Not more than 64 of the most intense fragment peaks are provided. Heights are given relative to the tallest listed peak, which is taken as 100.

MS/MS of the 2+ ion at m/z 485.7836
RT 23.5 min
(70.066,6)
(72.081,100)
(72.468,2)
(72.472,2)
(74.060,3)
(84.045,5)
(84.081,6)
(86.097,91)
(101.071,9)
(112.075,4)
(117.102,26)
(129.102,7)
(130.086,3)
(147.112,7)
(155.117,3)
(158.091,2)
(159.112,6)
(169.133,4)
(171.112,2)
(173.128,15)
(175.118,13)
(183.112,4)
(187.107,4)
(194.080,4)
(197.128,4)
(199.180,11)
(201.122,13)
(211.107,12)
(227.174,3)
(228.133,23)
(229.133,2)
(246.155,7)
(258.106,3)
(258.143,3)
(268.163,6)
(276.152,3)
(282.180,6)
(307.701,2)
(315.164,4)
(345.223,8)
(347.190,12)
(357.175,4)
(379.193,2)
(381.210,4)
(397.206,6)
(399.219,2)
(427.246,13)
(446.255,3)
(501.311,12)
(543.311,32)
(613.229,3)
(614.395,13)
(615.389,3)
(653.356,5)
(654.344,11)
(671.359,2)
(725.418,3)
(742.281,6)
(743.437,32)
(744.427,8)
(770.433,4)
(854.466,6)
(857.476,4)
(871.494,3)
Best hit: LSVQPVAEK
Reliability: 90%
Backbone bonds with an ion: 8 of 8
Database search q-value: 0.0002
Protein match: EVE domain-containing protein (NITMOv2_4415, A0A0K2GIL6)
Protein positions: 145-153
Organism: Nitrospira moscoviensis
Observed mass: 969.553 Da
Order taken from the database: none
Assignments: 147.11 = y1, 276.15 = y2, 347.19 = y3, 446.26 = y4, 543.31 = y5, 671.36 = y6, 770.43 = y7, 857.48 = y8, 201.12 = b2, 129.10 = y1-18, 130.09 = y1-17, 258.14 = y2-18, 653.36 = y6-18, 654.34 = y6-17, 183.11 = b2-18, 282.18 = b3-18, 173.13 = a2, 159.11 = int. SV-28, 169.13 = int. PV-28, 171.11 = int. VA, 187.11 = int. SV, 197.13 = int. PV, 228.13 = int. VQ, 268.16 = int. PVA, 315.16 = int. SVQ, 397.21 = int. PVAE, 70.07 = imm. P, 72.08 = imm. V, 84.05 = imm. E-18, 84.08 = imm. K-17, 86.10 = imm. L/I, 101.07 = imm. Q

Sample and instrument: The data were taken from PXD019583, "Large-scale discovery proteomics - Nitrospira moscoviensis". The sample was sourced from Nitrospira moscoviensis. The sample: run type: fraction series; strain: M-1; genome: NZ_CP011801.1; material: cells; medium: NOB mineral salts medium with nitrite; setting: membrane bioreactor, steady state; extract: soluble protein fraction, high pH reversed-phase fractionated; fraction: high pH fraction 2. The protease used was trypsin. MS instrument: Q Exactive.